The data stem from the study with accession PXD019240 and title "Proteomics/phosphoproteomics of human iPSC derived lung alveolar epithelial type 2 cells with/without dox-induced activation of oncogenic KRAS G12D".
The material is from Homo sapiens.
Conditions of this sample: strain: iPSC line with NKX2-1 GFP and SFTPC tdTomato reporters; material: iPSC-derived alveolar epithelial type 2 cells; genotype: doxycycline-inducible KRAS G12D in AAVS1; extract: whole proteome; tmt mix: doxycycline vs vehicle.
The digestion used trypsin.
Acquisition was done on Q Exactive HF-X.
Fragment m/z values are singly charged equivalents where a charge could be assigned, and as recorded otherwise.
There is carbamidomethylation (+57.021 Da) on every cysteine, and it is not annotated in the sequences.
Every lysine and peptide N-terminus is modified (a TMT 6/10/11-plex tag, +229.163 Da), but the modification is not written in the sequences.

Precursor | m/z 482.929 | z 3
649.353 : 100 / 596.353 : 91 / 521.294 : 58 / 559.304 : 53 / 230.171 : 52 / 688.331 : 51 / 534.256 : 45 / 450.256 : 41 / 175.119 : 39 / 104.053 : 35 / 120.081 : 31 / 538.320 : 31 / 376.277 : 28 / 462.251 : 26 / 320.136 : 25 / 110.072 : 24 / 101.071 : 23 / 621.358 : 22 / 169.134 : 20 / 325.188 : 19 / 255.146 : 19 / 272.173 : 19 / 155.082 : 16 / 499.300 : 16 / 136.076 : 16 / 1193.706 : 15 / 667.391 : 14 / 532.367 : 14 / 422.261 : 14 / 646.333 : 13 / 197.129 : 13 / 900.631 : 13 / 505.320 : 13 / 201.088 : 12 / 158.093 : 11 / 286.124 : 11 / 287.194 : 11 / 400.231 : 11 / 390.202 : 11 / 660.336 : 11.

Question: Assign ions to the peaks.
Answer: {"649.353": "b(4)", "596.353": "y(5)", "521.294": "b(3)", "230.171": "tag ion", "450.256": "b(2)", "175.119": "y(1)", "104.053": "immonium M", "101.071": "immonium Q", "621.358": "a(4)", "169.134": "int(PV-CO)", "325.188": "int(PVQ)", "255.146": "y(2)-NH3", "272.173": "y(2)", "499.300": "y(4)", "136.076": "immonium Y", "667.391": "y(6)", "422.261": "a(2)", "197.129": "int(PV)", "158.093": "y(1)-NH3", "287.194": "b(1)", "400.231": "y(3)"}

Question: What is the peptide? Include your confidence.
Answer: GYAQMAPVQPR - 0.99

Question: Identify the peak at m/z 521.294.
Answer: m/z 521.294: b(3), the first 3 residues (GYA), charge 1+.

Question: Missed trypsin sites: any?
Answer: No site was missed.

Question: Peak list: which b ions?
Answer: b1, b2, b3 and b4.